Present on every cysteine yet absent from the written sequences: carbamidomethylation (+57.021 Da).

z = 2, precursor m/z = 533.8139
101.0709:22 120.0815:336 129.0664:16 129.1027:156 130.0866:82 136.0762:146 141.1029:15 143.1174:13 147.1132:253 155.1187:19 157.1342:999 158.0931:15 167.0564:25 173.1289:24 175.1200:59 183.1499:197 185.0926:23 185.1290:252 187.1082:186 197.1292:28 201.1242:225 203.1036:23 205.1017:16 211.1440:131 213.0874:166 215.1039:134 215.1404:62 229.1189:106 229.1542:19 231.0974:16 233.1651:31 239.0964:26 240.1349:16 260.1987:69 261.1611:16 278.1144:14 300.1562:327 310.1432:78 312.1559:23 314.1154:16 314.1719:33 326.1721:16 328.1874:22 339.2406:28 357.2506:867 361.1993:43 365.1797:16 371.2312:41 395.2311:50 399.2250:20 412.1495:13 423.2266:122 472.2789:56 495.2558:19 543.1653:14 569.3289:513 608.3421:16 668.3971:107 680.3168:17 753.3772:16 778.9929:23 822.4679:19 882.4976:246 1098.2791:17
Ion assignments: 129.1027 (y1-H2O), 130.0866 (y1-NH3), 147.1132 (y1), 157.1342 (a2), 183.1499 (PL-CO internal), 185.0926 (PD-CO internal), 185.1290 (b2), 187.1082 (DV-CO internal), 197.1292 (VP internal), 201.1242 (ID-CO internal), 211.1440 (PL internal), 213.0874 (PD internal), 215.1039 (DV internal), 229.1189 (ID internal), 260.1987 (y2), 300.1562 (b3), 310.1432 (PDP internal), 312.1559 (VPD internal), 314.1719 (DVV internal), 326.1721 (DPL internal), 328.1874 (IDV internal), 339.2406 (y3-H2O), 357.2506 (y3), 371.2312 (a4), 399.2250 (b4), 423.2266 (PDPL internal), 472.2789 (y4), 569.3289 (y5), 668.3971 (y6), 882.4976 (y8)
Assignment: AIDVVPDPLK, almost certain
Modifications: none
Chemical formula: C49H83N11O15
Calculated monoisotopic mass: 1065.6070 Da
Precursor mass error: +5.8 ppm
Share of listed intensity explained: 82%
Cleavages seen: 8 of 9
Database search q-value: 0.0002
Stretches of unproven order: A1-I2

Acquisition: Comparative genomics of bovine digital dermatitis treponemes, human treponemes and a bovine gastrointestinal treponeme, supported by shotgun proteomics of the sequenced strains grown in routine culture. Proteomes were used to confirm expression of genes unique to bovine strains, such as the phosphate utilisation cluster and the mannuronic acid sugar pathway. Sample conditions: organism: Treponema sp. T19; material: cell pellet. The proteins were cleaved with trypsin. The experiment used Q Exactive as its mass spectrometer.